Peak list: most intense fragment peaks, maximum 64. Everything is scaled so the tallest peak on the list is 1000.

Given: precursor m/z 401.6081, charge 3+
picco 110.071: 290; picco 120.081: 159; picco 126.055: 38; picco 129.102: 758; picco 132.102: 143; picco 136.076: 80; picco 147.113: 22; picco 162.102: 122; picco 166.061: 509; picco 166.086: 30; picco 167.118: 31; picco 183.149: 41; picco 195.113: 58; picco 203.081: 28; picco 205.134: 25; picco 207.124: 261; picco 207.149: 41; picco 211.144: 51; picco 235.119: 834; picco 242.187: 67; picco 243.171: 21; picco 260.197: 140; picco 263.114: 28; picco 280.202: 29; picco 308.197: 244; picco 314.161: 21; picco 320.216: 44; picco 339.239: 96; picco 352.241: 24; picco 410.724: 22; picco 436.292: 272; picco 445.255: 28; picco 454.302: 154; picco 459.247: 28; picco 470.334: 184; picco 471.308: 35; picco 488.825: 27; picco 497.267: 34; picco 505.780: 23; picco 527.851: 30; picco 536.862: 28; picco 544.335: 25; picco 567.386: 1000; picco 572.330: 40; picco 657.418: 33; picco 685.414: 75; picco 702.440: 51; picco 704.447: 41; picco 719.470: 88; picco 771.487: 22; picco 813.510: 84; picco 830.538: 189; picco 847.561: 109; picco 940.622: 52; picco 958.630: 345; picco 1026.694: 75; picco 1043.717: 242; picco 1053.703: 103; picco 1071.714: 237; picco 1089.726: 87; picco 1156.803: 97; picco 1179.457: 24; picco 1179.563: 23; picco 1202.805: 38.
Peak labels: 132.10 = y1 | 136.08 = imm Y | 459.25 = b3-17 | 471.31 = b7-17^2+ | 527.85 = b8-17^2+ | 572.33 = b4-17 | 685.41 = b5-17 | 702.44 = b5 | 813.51 = b6-17 | 830.54 = b6 | 940.62 = b7-18 | 958.63 = b7 | 1043.72 = a8 | 1053.70 = b8-18 | 1071.71 = b8 | 1202.81 = p
ID: RRYLLKKLL
Est. probability: 99%
Modified residues: none
Molecular formula: C57H103N17O11
Theoretical neutral mass: 1201.8023 Da
Precursor error: +0.1 ppm
Share of listed intensity explained: 22%
Bond coverage: 4 of 8
From protein: Transforming growth factor beta regulator 1 (TBRG1, Q3YBR2)
Location: 73-81
Protein's organism: Homo sapiens
Measured neutral mass: 1201.802 Da

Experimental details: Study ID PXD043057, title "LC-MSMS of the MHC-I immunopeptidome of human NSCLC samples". The specimen is from Homo sapiens. Recorded for this sample: material: lung tumor tissue; clinical group: non-small cell lung carcinoma; extract: MHC class I immunoprecipitation (W6/32), eluted peptides. Digestion enzyme: none used. Instrument | orbitrap.